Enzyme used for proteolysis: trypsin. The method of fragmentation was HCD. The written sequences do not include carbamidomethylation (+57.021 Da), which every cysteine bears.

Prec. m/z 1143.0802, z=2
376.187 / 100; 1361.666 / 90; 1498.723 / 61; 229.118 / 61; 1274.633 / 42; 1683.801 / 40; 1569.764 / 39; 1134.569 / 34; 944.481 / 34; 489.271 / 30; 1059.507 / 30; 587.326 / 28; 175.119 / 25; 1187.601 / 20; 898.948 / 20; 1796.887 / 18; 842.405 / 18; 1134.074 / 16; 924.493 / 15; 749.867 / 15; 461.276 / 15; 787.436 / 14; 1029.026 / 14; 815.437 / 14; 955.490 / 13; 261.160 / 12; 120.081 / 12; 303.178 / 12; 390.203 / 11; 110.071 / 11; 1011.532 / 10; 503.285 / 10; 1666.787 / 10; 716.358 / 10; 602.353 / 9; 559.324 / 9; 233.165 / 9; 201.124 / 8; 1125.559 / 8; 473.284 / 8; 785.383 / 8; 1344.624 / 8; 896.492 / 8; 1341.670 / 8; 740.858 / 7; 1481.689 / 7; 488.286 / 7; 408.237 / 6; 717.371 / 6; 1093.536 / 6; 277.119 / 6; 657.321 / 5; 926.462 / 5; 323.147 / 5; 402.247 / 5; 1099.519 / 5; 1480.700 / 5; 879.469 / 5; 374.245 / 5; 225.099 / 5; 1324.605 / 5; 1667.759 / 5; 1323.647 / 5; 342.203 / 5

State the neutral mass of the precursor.
Result 2284.146 Da; calc: (m/z − 1.00728) × 2.

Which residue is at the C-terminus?
Arginine (R)

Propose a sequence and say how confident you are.
#1 VEFLLNAHSSKDEVQ[Deamidated]NAVQR (prob. 98%)

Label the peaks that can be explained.
b3 = 376.187 | y12 = 1361.666 | y13 = 1498.723 | b2 = 229.118 | y11 = 1274.633 | y15 = 1683.801 | p-17^2 = 1134.569 | y8 = 944.481 | b4 = 489.271 | y9 = 1059.507 | y5 = 587.326 | y1 = 175.119 | y10 = 1187.601 | y16^2 = 898.948 | y16 = 1796.887 | y15^2 = 842.405 | p-18^2 = 1134.074 | b8 = 924.493 | y13^2 = 749.867 | a4 = 461.276 | b7 = 787.436 | y18^2 = 1029.026 | y7 = 815.437 | y17^2 = 955.490 | internal-FL = 261.160 | Imm-F = 120.081 | y2 = 303.178 | internal-EFL = 390.203 | Imm-H = 110.071 | b9 = 1011.532 | internal-EFLL = 503.285 | y15-17 = 1666.787 | b5 = 602.353 | internal-FL-28 = 233.165 | a2 = 201.124 | y4 = 473.284 | y14^2 = 785.383 | b12 = 1341.670 | y13-18^2 = 740.858 | y13-17 = 1481.689 | internal-FLLN = 488.286 | y19^2 = 1093.536 | internal-EF = 277.119 | y8-18 = 926.462 | internal-NAH = 323.147 | y3 = 402.247 | internal-FLL = 374.245 | internal-HS = 225.099

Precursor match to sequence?
Theory gives m/z 1143.0797; the error is then +0.5 ppm.